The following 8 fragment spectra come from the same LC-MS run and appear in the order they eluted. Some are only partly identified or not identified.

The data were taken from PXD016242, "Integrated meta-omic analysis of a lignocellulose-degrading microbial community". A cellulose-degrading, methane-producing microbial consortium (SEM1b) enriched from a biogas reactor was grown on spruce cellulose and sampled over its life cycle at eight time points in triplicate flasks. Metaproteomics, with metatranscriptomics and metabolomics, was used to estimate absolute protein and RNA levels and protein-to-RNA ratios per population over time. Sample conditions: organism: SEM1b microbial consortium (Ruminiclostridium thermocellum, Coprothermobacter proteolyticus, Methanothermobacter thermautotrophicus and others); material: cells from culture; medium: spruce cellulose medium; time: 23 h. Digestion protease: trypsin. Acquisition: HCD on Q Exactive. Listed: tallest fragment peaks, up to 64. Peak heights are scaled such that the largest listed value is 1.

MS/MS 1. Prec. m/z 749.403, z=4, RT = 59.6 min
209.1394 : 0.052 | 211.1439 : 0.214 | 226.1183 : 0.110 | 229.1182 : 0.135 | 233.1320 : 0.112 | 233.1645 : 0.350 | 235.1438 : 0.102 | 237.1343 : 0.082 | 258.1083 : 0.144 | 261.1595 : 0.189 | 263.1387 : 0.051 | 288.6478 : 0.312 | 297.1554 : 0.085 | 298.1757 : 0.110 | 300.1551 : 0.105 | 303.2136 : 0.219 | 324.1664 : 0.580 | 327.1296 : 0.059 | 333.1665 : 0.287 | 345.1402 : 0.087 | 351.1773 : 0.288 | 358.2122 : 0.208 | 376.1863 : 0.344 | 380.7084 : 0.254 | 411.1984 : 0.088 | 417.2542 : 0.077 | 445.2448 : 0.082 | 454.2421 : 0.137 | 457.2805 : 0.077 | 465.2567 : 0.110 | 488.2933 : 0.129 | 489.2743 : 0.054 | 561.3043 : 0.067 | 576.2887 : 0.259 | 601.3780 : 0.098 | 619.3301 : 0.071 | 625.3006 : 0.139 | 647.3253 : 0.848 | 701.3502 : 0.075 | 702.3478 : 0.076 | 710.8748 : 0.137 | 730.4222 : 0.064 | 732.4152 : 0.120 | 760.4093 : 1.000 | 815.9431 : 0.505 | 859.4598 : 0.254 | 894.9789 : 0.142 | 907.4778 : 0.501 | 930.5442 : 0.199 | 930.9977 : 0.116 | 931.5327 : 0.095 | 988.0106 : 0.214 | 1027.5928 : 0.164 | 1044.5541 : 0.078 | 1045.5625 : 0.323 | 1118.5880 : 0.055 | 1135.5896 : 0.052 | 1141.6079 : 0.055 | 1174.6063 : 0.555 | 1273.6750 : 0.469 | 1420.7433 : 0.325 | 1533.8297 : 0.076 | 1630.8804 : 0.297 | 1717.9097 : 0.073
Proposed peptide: HVNPQAIFIDAASPLFVEDISQ(deam)IANKR
Reliability: 98%
Formula: C135H212N36O41; Calculated mass: 2993.5611 Da; Organism: Coprothermobacter proteolyticus; Stretches of unproven order: H1-V2, P4-Q5, I20-S21, K26-R27
Peaks accounted for: 209.14 -> a2; 211.14 -> internal-PL; 226.12 -> internal-PQ; 229.12 -> internal-ID; 233.16 -> internal-IF-CO; 237.13 -> b2; 258.11 -> internal-DAA; 261.16 -> internal-IF; 288.65 -> b5++; 297.16 -> internal-PQA; 298.18 -> internal-SPL; 300.16 -> internal-IDA; 303.21 -> y2; 324.17 -> b6++; 333.17 -> b3-H2O; 345.14 -> internal-DAAS; 351.18 -> b3; 358.21 -> internal-PLF; 376.19 -> internal-FID; 380.71 -> b7++; 411.20 -> internal-NPQA; 417.25 -> y3; 445.24 -> internal-SPLF; 454.24 -> b8++; 457.28 -> internal-PLFV; 488.29 -> y4; 489.27 -> internal-IFID; 576.29 -> b5; 601.38 -> y5; 619.33 -> a6; 647.33 -> b6; 701.35 -> internal-PLFVED; 710.87 -> y12++; 730.42 -> y6; 732.42 -> a7; 760.41 -> b7; 815.94 -> y14++; 859.46 -> y15++; 894.98 -> y16++; 907.48 -> b8; 930.54 -> y8; 988.01 -> y18++; 1044.55 -> y19++; 1045.56 -> y9; 1135.59 -> b10; 1174.61 -> y10; 1273.68 -> y11; 1420.74 -> y12; 1533.83 -> y13; 1630.88 -> y14; 1717.91 -> y15

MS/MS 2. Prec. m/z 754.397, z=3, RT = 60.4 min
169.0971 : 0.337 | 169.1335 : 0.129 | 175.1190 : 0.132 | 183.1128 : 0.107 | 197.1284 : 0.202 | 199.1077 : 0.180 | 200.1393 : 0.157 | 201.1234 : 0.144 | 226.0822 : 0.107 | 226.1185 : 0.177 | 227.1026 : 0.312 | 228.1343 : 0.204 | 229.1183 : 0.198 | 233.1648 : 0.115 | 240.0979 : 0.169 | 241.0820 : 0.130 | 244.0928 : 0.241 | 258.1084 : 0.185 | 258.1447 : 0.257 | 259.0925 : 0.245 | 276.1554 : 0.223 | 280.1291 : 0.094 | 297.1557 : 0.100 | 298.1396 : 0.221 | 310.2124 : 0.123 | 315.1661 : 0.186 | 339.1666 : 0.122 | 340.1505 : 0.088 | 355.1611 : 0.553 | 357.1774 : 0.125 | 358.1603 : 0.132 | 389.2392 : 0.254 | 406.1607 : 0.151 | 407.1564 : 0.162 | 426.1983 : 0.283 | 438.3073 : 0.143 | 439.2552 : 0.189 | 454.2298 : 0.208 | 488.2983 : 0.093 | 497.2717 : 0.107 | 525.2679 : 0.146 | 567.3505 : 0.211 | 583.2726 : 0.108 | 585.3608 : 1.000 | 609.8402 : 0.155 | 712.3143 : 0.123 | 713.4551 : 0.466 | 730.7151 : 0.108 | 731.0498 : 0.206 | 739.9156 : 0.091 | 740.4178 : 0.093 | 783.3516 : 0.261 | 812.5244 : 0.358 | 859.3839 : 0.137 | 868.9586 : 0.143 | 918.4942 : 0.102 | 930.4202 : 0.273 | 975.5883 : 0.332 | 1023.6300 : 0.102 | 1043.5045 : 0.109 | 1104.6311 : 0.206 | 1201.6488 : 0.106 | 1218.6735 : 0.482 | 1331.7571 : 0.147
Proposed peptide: APQ(deam)QVEEFINEYVKPVLEK
Reliability: 60%
Other contenders: APQQ(deam)VEEFINEYVKPVLEK (confidence 40%)
Organism: Acetivibrio thermocellus
Peaks accounted for (best match): 169.10 -> b2; 169.13 -> internal-PV-CO; 197.13 -> internal-PV; 199.11 -> internal-PQ(deam)-CO; 200.14 -> internal-QV-CO; 201.12 -> internal-VE-CO; 226.08 -> internal-NE-H2O; 227.10 -> internal-PQ(deam); 228.13 -> internal-QV; 229.12 -> internal-VE; 241.08 -> internal-EE-H2O; 244.09 -> internal-NE; 258.11 -> internal-Q(deam)Q; 258.14 -> y2-H2O; 259.09 -> internal-EE; 276.16 -> y2; 280.13 -> b3-H2O; 298.14 -> b3; 310.21 -> internal-PVL; 340.15 -> internal-VEE-H2O; 355.16 -> internal-PQ(deam)Q; 357.18 -> internal-Q(deam)QV; 358.16 -> internal-VEE; 389.24 -> y3; 406.16 -> internal-EEF; 407.16 -> internal-NEY; 426.20 -> b4; 438.31 -> internal-KPVL; 439.26 -> internal-PVLE; 454.23 -> internal-PQ(deam)QV; 497.27 -> a5; 525.27 -> b5; 567.35 -> y5-H2O; 583.27 -> internal-PQ(deam)QVE; 585.36 -> y5; 609.84 -> y10++; 712.31 -> internal-PQ(deam)QVEE; 713.46 -> y6; 730.72 -> y18+++; 731.05 -> y18+++ 13C; 739.92 -> y12++; 740.42 -> y12++ 13C; 783.35 -> b7; 812.52 -> y7; 868.96 -> y14++; 918.49 -> y15++; 930.42 -> b8; 975.59 -> y8; 1043.50 -> b9; 1104.63 -> y9; 1201.65 -> y10-NH3; 1218.67 -> y10; 1331.76 -> y11

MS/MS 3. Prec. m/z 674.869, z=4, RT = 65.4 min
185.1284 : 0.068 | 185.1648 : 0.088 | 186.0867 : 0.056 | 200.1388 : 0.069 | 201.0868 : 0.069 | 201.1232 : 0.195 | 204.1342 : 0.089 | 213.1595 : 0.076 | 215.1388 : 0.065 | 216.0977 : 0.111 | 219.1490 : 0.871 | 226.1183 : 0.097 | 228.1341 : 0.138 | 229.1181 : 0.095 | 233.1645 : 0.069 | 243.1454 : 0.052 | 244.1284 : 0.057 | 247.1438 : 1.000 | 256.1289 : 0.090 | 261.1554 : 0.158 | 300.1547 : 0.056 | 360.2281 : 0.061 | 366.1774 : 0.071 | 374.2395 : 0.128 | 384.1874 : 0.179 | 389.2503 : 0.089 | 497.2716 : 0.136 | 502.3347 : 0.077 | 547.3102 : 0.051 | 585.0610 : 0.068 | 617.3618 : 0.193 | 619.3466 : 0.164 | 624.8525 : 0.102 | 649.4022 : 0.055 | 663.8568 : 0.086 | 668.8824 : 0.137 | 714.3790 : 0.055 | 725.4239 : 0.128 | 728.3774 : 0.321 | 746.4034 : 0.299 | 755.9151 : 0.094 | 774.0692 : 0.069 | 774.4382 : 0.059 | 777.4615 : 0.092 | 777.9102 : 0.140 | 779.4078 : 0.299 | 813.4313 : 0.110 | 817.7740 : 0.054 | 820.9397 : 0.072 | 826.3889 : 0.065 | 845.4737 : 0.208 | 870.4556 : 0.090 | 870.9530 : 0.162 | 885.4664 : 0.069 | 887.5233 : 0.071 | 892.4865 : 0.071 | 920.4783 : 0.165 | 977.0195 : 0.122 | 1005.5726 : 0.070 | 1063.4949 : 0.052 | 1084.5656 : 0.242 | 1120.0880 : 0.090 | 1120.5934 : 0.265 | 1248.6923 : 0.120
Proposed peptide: VFIPASQISDQYVKDLN(deam)QFLNKK
Reliability: 90%
Formula: C124H194N30O37; Calculated mass: 2695.4221 Da; Organism: Thermoclostridium stercorarium; Stretches of unproven order: V1-F2, P4-Q11, Y12-V13, N21-K23
Peaks accounted for: 219.15 -> a2; 247.14 -> b2; 256.13 -> internal-PAS; 360.23 -> b3; 384.19 -> internal-PASQ; 389.25 -> y3; 497.27 -> internal-PASQI; 502.33 -> y4; 585.06 -> y20++++; 624.85 -> y10++; 649.40 -> y5; 755.92 -> y12++; 777.46 -> y6; 892.49 -> y7; 1005.57 -> y8; 1120.59 -> y9; 1248.69 -> y10

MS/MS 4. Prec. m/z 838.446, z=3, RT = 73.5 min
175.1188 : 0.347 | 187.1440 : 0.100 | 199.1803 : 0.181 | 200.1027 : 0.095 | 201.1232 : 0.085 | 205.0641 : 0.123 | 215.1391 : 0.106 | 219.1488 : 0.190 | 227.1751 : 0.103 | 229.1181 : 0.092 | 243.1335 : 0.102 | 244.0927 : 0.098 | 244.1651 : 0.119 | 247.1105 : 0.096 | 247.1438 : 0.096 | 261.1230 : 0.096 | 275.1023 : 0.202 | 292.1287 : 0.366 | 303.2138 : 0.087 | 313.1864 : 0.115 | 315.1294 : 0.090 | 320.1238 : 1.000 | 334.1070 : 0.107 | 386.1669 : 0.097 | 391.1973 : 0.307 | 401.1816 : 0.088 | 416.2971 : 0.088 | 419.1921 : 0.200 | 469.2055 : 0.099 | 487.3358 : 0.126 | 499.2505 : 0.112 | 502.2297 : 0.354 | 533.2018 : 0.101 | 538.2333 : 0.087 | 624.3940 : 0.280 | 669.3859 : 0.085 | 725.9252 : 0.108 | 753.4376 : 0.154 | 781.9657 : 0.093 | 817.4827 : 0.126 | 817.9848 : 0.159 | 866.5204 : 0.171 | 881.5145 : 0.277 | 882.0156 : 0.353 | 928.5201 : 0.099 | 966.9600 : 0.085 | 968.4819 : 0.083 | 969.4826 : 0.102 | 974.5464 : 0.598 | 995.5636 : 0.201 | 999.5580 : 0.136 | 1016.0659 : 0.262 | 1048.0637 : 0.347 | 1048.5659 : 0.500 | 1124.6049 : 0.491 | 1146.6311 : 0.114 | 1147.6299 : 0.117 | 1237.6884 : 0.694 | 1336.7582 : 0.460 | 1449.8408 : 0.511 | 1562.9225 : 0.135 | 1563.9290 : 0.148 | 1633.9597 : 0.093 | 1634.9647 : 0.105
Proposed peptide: N(deam)GFVM(ox)GEGAAILVLEELEHALKR
Reliability: 95%
Formula: C111H181N29O35S; Calculated mass: 2512.2996 Da; Organism: Acetivibrio thermocellus; Stretches of unproven order: N1-F3, G6-E7, G8-A9
Peaks accounted for: 175.12 -> y1; 199.18 -> internal-IL-CO; 200.10 -> internal-GAA; 205.06 -> internal-M(ox)G; 215.14 -> internal-LE-CO; 219.15 -> internal-FV-CO; 227.18 -> internal-IL; 243.13 -> internal-LE; 244.09 -> internal-GEG; 247.11 -> internal-VM(ox); 247.14 -> internal-FV; 292.13 -> a3; 303.21 -> y2; 313.19 -> internal-GAAI; 315.13 -> internal-GEGA; 320.12 -> b3; 334.11 -> internal-M(ox)GE; 391.20 -> a4; 401.18 -> b4-H2O; 416.30 -> y3; 419.19 -> b4; 487.34 -> y4; 502.23 -> b5-CH4SO; 624.39 -> y5; 753.44 -> y6; 781.97 -> y13++; 817.48 -> y14++; 817.98 -> y14++ 13C; 866.52 -> y7; 881.51 -> y16++; 882.02 -> y16++ 13C; 974.55 -> y18++; 995.56 -> y8; 1016.07 -> y19-CH4SO++; 1048.06 -> y19++; 1048.57 -> y19++ 13C; 1124.60 -> y9; 1237.69 -> y10; 1336.76 -> y11; 1449.84 -> y12; 1562.92 -> y13; 1563.93 -> y13 13C; 1633.96 -> y14; 1634.96 -> y14 13C

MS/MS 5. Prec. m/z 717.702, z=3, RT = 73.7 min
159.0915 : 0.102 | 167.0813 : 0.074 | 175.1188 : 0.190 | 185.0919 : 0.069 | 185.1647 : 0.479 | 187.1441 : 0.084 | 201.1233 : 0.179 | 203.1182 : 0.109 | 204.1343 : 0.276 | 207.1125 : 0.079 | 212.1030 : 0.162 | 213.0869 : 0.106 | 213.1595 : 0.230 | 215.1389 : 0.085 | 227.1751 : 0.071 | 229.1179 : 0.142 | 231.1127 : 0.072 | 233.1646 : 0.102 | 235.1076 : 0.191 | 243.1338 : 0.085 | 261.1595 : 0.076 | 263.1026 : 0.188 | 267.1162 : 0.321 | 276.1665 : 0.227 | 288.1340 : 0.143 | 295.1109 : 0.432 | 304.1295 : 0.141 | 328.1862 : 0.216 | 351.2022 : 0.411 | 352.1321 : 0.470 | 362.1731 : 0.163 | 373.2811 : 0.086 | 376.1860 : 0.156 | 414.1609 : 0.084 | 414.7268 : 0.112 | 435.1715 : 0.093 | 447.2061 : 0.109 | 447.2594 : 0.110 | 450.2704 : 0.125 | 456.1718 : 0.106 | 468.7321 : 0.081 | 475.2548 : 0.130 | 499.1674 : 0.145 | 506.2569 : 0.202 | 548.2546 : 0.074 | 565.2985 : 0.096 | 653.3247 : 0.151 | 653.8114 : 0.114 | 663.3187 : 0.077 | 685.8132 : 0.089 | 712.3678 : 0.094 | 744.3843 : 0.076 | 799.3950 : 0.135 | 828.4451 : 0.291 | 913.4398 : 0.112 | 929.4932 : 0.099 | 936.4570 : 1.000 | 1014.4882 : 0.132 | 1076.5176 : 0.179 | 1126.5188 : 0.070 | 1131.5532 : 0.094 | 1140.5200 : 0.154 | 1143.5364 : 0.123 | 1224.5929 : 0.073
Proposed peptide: LVDFISSFVETNSFN(deam)VFGK
Reliability: 90%
Formula: C101H147N21O31; Calculated mass: 2150.0572 Da; Organism: Acetivibrio thermocellus; Stretches of unproven order: L1-V2, I5-V9, G18-K19
Peaks accounted for: 185.16 -> a2; 204.13 -> y2; 213.16 -> b2; 328.19 -> b3; 351.20 -> y3; 362.17 -> internal-VDF; 376.19 -> internal-DFI; 447.26 -> a4; 450.27 -> y4; 475.25 -> b4; 565.30 -> y5; 712.37 -> y6; 799.40 -> y7; 913.44 -> y8; 1014.49 -> y9; 1143.54 -> y10; 1224.59 -> y11-H2O

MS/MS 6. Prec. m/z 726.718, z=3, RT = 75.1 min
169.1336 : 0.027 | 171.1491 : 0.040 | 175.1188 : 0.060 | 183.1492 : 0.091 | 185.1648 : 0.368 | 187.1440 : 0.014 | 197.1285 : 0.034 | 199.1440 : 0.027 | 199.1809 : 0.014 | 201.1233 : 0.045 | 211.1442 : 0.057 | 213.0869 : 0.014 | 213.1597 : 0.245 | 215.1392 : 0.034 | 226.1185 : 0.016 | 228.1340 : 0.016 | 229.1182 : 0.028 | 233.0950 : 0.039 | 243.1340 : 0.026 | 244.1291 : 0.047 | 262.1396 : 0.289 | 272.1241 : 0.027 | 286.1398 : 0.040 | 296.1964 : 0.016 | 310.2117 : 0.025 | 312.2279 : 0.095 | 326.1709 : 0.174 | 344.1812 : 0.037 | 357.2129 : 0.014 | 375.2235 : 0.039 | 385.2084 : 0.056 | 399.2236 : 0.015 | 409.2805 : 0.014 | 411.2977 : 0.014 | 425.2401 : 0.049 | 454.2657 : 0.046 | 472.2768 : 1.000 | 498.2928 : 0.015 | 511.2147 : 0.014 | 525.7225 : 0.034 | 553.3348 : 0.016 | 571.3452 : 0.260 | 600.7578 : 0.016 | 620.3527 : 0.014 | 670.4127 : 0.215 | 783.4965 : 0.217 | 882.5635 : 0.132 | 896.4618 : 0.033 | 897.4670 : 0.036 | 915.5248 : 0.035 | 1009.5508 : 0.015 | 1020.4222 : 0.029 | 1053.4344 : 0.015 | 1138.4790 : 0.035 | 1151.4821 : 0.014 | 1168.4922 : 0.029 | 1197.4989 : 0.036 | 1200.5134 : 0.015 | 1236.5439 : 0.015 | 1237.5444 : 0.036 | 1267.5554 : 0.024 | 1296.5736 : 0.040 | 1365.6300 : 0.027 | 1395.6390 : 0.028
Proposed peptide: IVGDLISPSDFVVLVVPIDK with an iron(III) ion in place of three protons (+52.911 Da); the site is not settled
Reliability: 90%
Organism: Acetivibrio thermocellus
Peaks accounted for: 169.13 -> internal-VP-CO; 171.15 -> internal-VV-CO; 183.15 -> internal-PI-CO; 185.16 -> a2; 197.13 -> internal-VP; 199.14 -> internal-VV; 201.12 -> internal-IS; 211.14 -> internal-PI; 213.16 -> b2; 229.12 -> internal-DL; 244.13 -> y2-H2O; 262.14 -> y2; 272.12 -> internal-VGD; 286.14 -> internal-GDL; 296.20 -> internal-VVP; 310.21 -> internal-VPI; 312.23 -> internal-VVL; 326.17 -> internal-PID; 357.21 -> y3-H2O; 375.22 -> y3; 385.21 -> b4; 399.22 -> internal-GDLI; 409.28 -> internal-LVVP; 411.30 -> internal-VVLV; 425.24 -> internal-VPID; 454.27 -> y4-H2O; 472.28 -> y4; 498.29 -> b5; 553.33 -> y5-H2O; 571.35 -> y5; 670.41 -> y6; 783.50 -> y7; 882.56 -> y8; 897.47 -> y16++; 1197.50 -> b11; 1296.57 -> b12; 1395.64 -> b13

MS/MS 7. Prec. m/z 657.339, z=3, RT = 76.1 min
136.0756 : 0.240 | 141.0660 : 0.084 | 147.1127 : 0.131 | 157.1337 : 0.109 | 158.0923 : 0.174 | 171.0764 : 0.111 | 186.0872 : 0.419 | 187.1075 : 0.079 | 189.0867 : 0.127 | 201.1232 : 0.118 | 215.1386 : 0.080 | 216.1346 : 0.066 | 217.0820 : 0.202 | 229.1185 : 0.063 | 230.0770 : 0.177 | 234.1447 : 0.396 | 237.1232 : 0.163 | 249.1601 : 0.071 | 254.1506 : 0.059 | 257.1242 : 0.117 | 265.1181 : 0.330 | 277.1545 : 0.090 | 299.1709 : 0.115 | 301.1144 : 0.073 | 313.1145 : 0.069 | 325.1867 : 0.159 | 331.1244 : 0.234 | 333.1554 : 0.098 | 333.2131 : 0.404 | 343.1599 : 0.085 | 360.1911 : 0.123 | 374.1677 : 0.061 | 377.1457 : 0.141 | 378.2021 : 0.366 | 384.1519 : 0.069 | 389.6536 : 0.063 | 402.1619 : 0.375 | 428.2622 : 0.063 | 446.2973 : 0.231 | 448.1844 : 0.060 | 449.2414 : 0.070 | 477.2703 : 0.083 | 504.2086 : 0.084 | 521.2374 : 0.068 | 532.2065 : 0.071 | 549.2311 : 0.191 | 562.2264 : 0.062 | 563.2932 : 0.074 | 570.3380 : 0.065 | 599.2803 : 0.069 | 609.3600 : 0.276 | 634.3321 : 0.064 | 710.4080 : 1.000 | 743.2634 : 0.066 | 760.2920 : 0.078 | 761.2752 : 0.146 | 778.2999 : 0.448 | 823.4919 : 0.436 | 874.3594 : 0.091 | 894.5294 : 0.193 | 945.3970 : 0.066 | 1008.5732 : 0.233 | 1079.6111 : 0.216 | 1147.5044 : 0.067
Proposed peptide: TDNAFNN(deam)IANAITYIVSK
Reliability: 70%
Other contenders: TDNAFN(deam)NIANAITYIVSK (confidence 25%)
Organism: Acetivibrio thermocellus
Peaks accounted for (best match): 136.08 -> imm(Y); 147.11 -> y1; 158.09 -> internal-NA-CO; 186.09 -> internal-NA; 187.11 -> internal-VS; 189.09 -> a2; 201.12 -> internal-N(deam)I-CO; 215.14 -> y4-NH3++; 216.13 -> y2-H2O; 217.08 -> b2; 229.12 -> internal-N(deam)I; 230.08 -> internal-DN; 234.14 -> y2; 237.12 -> internal-TY-CO; 249.16 -> internal-YI-CO; 257.12 -> internal-ANA; 265.12 -> internal-TY; 277.15 -> internal-YI; 299.17 -> internal-IAN; 301.11 -> internal-DNA; 313.11 -> b3-H2O; 331.12 -> b3; 333.16 -> internal-NAF; 333.21 -> y3; 343.16 -> internal-NN(deam)I; 360.19 -> internal-ITY-H2O; 374.17 -> a4; 377.15 -> internal-FNN(deam); 378.20 -> internal-ITY; 384.15 -> b4-H2O; 402.16 -> b4; 446.30 -> y4; 448.18 -> internal-DNAF; 449.24 -> internal-AITY; 477.27 -> internal-TYIV; 521.24 -> a5; 532.21 -> b5-NH3; 549.23 -> b5; 609.36 -> y5; 710.41 -> y6; 760.29 -> b7-H2O; 761.28 -> b7-NH3; 778.30 -> b7; 823.49 -> y7; 874.36 -> b8-NH3; 894.53 -> y8; 945.40 -> b9-NH3; 1008.57 -> y9; 1079.61 -> y10; 1147.50 -> b11

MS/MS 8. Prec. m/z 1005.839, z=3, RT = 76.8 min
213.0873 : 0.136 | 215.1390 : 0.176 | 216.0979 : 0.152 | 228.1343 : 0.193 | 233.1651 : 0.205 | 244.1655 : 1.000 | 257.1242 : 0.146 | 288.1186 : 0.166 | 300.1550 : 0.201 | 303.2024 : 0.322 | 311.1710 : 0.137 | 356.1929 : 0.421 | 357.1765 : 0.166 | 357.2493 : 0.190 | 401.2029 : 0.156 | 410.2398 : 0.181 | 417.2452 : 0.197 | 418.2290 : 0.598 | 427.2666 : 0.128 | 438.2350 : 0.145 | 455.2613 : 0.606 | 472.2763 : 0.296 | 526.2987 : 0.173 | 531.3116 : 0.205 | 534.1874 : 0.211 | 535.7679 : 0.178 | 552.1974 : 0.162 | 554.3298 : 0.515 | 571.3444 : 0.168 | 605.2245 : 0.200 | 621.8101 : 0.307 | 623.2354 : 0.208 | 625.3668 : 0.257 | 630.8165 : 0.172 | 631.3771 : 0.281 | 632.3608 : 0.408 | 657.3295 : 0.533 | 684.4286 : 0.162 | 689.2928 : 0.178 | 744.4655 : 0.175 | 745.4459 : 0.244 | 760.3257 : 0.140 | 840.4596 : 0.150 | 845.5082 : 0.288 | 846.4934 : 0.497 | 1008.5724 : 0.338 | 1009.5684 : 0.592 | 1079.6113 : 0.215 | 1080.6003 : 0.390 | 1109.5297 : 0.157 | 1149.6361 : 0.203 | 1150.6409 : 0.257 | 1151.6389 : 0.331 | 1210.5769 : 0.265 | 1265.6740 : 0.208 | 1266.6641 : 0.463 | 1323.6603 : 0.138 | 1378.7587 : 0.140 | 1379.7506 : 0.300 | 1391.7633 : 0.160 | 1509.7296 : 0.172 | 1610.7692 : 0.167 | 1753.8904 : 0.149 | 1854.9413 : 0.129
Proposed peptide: VAC(triox)ETAVTTGLVLVTGEITTNC(cam)YVDIPK
Reliability: 35%
Other contenders: anything else (confidence 65%)
Peaks accounted for: 244.17 -> y2; 288.12 -> internal-TGE; 300.16 -> internal-GEI; 357.25 -> y3; 401.20 -> internal-ETAV; 472.28 -> y4; 534.19 -> b5-H2O; 552.20 -> b5; 571.34 -> y5; 605.22 -> b6-H2O; 623.24 -> b6; 1109.53 -> y9; 1210.58 -> y10; 1323.66 -> y11; 1509.73 -> y13; 1610.77 -> y14